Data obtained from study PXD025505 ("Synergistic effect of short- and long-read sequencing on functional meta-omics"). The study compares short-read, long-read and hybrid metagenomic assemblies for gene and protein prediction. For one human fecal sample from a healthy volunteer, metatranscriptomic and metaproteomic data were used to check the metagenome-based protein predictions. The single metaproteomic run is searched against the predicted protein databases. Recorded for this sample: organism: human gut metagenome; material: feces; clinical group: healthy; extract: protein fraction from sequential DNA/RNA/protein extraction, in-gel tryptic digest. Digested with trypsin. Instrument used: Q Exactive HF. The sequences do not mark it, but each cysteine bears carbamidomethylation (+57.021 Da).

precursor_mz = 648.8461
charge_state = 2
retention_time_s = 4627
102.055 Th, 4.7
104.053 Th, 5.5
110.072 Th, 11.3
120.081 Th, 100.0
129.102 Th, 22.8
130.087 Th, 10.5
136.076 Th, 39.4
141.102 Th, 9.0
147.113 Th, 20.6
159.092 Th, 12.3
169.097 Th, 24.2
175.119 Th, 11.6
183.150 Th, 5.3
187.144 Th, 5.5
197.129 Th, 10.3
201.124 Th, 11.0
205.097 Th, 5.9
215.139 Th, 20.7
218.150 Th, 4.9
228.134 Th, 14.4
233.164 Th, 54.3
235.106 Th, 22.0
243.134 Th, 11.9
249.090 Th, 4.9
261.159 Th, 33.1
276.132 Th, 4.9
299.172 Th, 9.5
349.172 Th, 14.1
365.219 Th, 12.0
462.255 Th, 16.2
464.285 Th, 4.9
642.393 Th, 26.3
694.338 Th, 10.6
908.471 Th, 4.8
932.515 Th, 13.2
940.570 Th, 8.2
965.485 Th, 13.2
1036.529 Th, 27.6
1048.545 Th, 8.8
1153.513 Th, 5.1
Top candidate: LFAGTIDDVFAK [99%]
PTMs: none
Molecular formula: C61H93N13O18
Theoretical neutral mass: 1295.6762 Da
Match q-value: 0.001
Observed mass: 1295.678 Da
Order not shown by the fragments: L1-F2, T5-I6
Explained peaks: imm F at 120.081 | y1-H2O at 129.102 | y1-NH3 at 130.087 | y1 at 147.113 | int. TI-CO at 187.144 | int. TI-H2O at 197.129 | y2-NH3 at 201.124 | int. TI at 215.139 | y2 at 218.150 | a2 at 233.164 | b2 at 261.159 | int. FAG at 276.132 | y3 at 365.219 | y4 at 464.285 | y6 at 694.338 | y8 at 908.471 | y9 at 965.485 | y10 at 1036.529